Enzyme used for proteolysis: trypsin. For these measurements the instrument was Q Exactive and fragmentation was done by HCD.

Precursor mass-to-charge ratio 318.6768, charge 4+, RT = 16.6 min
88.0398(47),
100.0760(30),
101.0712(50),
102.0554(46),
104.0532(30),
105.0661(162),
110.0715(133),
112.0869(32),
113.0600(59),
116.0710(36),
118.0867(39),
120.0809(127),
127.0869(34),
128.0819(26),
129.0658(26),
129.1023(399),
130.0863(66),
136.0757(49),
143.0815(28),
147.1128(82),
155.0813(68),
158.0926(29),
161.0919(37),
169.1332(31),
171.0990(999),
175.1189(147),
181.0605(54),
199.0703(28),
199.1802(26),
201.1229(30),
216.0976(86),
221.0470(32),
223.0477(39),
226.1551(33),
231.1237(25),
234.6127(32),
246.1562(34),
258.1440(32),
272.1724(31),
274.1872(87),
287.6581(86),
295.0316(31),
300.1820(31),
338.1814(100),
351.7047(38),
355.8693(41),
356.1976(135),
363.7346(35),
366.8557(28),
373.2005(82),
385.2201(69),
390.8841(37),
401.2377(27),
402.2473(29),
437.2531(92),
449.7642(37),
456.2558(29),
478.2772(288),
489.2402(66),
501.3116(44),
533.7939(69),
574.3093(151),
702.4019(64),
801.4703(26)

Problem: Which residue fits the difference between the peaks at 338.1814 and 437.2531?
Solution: It works out to 99.0717, which fits valine (V) (residue mass 99.0684).

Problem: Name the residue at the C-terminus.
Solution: R, that is, arginine.

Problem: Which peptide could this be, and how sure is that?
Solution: TSQGPVKHVYR
P(correct): 99%

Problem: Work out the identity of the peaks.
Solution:
  478.28 y8(2+)
  574.31 y4
  175.12 y1
  110.07 H immonium
  338.18 y2
  437.25 y3
  287.66 y4(2+)
  533.79 y9-17(2+)
  702.40 y5
  101.07 Q immonium
  136.08 Y immonium
  351.70 y5(2+)
  390.88 y10(3+)
  449.76 y7(2+)
  161.09 a2
  112.09 R-17 immonium
  300.18 y7(3+)
  158.09 y1-17
  401.24 y6(2+)
  801.47 y6

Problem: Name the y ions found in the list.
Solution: y1, y2, y3, y4, y5, y6, y7, y8 and y10.

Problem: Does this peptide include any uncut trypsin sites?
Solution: 1, namely after K7.

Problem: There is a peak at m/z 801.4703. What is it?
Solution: Ion: y6. m/z: 801.4703. Corresponds to the last 6 residues (VKHVYR), charge 1+.

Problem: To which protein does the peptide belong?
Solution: BTB/POZ domain-containing protein KCTD2 (KCTD2, Q14681), residues 178 to 188.